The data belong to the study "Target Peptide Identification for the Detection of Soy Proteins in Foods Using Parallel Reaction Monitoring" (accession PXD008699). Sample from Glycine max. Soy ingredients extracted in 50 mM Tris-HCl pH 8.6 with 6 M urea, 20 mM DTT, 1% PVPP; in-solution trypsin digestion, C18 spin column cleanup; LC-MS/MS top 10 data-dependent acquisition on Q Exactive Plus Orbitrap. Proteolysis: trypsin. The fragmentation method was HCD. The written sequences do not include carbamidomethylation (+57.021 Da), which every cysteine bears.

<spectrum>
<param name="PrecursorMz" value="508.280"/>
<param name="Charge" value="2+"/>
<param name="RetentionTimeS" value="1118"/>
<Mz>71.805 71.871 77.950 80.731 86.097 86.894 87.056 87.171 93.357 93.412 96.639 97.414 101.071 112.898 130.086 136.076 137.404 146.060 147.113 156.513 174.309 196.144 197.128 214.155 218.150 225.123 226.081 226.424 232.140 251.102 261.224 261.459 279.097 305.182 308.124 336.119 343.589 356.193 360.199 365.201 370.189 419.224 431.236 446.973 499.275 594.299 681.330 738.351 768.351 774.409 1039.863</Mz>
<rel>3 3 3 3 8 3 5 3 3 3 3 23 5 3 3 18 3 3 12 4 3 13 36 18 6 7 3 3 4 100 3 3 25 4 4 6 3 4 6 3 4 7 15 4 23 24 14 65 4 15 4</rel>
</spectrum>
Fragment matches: 147.113 [y1 +K], 218.150 [y2 +A], 305.182 [y3 +S], 419.224 [y4 +N], 774.409 [y7 +NQL], 356.193 [b3 +QIN], 130.086 [y1-NH3], 225.123 [b2-NH3], 101.071 [a1], 214.155 [a2], 499.275 [precursor-H2O++], 86.097 [Imm-L/I], 87.056 [Imm-N]
Leading candidate: QINQLNSAK (99%)
Modifications: none; Elemental formula: C42H74N14O15; Monoisotopic mass: 1014.5458 Da; Intensity explained: 21%; Backbone bonds with an ion: 6 of 8; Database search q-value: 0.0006; Neutral mass: 1014.545 Da
Probable second peptide in the scan: DYGSYAQGR [z=2] - 232.140 [y2], 279.097 [b2], 336.119 [b3], 360.199 [y3], 431.236 [y4], 594.299 [y5], 681.330 [y6], 738.351 [y7]